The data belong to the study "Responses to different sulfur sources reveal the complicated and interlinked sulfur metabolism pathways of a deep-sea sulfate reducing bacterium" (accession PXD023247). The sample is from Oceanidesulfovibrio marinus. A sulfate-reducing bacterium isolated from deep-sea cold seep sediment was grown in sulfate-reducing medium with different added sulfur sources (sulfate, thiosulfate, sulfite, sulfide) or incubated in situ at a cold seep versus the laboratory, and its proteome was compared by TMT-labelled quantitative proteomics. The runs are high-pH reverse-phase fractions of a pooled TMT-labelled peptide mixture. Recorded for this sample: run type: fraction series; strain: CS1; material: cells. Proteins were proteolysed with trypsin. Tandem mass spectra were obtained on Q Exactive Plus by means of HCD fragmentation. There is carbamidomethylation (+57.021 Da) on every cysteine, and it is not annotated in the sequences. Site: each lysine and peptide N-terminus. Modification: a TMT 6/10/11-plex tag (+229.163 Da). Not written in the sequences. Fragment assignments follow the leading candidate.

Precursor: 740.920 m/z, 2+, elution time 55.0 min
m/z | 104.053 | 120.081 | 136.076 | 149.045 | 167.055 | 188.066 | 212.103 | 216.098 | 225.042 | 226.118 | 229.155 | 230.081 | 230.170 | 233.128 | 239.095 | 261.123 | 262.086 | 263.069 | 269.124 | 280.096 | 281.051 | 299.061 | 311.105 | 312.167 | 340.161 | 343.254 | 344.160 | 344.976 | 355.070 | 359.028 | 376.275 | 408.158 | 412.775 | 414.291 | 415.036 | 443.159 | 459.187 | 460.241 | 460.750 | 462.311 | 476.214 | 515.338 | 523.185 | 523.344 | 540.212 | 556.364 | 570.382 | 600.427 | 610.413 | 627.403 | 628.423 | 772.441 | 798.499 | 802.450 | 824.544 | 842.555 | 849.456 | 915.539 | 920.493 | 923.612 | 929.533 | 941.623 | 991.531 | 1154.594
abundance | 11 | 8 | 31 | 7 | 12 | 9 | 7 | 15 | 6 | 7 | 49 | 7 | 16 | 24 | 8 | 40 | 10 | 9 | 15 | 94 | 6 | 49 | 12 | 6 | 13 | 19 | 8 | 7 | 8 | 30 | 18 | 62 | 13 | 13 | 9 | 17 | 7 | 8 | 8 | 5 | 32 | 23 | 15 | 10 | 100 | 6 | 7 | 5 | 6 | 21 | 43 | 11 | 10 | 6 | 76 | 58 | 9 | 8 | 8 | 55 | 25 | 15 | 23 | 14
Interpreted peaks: Imm-M = 104.05; Imm-Y = 136.08; y2-CH4SO = 216.10; cleaved tag = 230.17; int. PY-CO = 233.13; int. PY = 261.12; y2-H2O = 262.09; y2-NH3 = 263.07; y2 = 280.10; int. YM(ox) = 311.11; b1 = 343.25; int. PYM(ox) = 408.16; b2 = 414.29; y3 = 443.16; y4-CH4SO = 476.21; b3 = 515.34; y4-NH3 = 523.19; y4 = 540.21; a4 = 600.43; b4-H2O = 610.41; b4 = 628.42; b6-H2O = 824.54; b6 = 842.56; b7-H2O = 923.61; b7 = 941.62
Plausible peptides:
- LATILTVPYM(ox)N (prob. 0.99)
PTMs: oxidation on M10
Chemical formula: C65[13C]4H114N13[15N]O19S
Cleavages seen: 8 of 10
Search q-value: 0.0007
Protein: Ferrous iron transport protein B (feoB, A0ABX6NLI3)
Neutral mass: 1479.825 Da
Termini: one end was not made by the enzyme
Order not fixed by the main ion series: L5-T6, M10-N11